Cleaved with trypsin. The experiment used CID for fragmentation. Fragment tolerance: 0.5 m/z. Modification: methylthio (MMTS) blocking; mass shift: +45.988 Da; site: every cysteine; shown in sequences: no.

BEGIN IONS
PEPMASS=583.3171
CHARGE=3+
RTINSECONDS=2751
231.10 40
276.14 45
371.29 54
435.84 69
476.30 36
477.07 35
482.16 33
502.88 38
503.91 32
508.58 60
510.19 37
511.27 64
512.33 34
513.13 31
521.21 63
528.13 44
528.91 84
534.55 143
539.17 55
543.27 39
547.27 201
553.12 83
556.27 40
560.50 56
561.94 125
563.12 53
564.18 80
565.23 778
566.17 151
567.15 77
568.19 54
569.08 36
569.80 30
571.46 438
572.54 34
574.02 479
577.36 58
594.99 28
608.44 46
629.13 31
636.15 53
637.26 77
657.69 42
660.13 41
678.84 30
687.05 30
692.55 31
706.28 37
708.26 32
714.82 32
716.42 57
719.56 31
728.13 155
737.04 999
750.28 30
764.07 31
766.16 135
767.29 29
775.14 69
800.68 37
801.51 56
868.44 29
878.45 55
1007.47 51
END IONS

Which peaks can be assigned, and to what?
b2: 276.14
b8^2: 435.84
y15^3: 534.55
y5: 543.27
y10-H2O^2 or y10-NH3^2: 564.18
y11^2: 608.44
b13^2: 716.42
y14-H2O^2: 728.13
y14^2: 737.04
b14^2: 766.16
y8: 878.45
y9: 1007.47

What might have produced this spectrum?
FKGTVAHEGDYLLVAK
Posterior probability: 99%

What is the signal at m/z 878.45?
It is y8 at m/z 878.45: the last 8 residues (GDYLLVAK), charge 1+.

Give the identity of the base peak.
Identity of m/z 737.04: y14^2 - the last 14 residues (GTVAHEGDYLLVAK), charge 2+.